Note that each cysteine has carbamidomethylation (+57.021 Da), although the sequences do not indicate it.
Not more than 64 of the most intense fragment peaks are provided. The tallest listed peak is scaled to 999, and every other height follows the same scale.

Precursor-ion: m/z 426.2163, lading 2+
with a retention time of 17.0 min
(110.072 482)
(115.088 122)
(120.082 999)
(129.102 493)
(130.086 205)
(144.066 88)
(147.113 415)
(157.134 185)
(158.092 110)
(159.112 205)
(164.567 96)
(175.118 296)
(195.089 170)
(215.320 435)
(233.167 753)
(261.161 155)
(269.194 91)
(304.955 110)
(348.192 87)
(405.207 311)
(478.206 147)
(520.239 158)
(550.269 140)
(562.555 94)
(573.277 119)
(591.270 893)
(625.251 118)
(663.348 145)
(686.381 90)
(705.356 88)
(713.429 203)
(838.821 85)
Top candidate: FIADTER - 0.95
Chemical formula: C37H58N10O13
Cleavages seen: 4 of 6
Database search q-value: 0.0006
Protein match: ESX-5 secretion system protein EccD5 (eccD5, P9WNP9)
Location: 105-111
Taxon: Mycobacterium tuberculosis
Precursor neutral mass: 850.418 Da
Order taken from the database: F1-I2, T5-E6
Interpreted peaks: F immonium (120.082); y1-NH3 (158.092); y1 (175.118); a2 (233.167); b2 (261.161); y3 (405.207); y4 (520.239); y5 (591.270)

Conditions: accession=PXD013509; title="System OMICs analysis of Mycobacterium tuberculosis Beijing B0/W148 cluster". Source species: Mycobacterium tuberculosis. Proteogenomic and multi-omics characterisation of Mycobacterium tuberculosis strain RUS_B0, a representative of the Beijing B0/W148 cluster, compared with reference strain H37Rv. Label-free proteomics of cultured cells was combined with genome and RNA-seq data to find expression differences, correct gene start sites and identify new genes; the H37Rv proteome came from a separate dataset. Enzyme used for proteolysis: trypsin. Analysis was carried out on Q Exactive.